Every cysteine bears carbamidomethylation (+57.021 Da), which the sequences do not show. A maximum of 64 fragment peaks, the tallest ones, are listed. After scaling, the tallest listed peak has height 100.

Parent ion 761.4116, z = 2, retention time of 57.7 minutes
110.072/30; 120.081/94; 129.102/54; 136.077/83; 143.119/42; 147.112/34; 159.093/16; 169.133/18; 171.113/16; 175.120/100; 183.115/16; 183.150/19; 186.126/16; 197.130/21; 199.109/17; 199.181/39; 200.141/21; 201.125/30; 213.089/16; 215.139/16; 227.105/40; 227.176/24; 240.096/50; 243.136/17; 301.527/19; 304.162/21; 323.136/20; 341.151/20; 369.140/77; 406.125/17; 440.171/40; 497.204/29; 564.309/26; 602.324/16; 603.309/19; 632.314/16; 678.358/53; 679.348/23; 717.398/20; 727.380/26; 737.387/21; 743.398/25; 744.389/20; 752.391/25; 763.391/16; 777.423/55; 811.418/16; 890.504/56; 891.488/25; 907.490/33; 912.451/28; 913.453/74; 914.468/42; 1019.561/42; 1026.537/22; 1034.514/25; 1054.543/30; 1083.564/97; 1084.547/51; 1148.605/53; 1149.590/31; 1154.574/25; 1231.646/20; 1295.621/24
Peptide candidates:
1) LLM[Oxidation]EELVNFIER - 0.99
Modified residues: oxidation on M3 | Chemical formula: C68H112N16O21S | Calculated monoisotopic mass: 1520.7909 Da | Bonds covered: 9 of 11 | Protein match: Integrator complex subunit 9 (INTS9, Q9NV88)
Peaks accounted for:
mz,ion
120.081,imm(F)
175.120,y1
199.181,a2
227.176,b2
304.162,y2
406.125,internal M[Oxidation]EE
564.309,y4
678.358,y5
727.380,b6-H2O
752.391,precursor-H2O(2+)
777.423,y6
890.504,y7
1019.561,y8
1148.605,y9
1295.621,y10

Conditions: The material is from Homo sapiens. Proteins were cut into peptides with trypsin. Acquired on Q Exactive HF with HCD.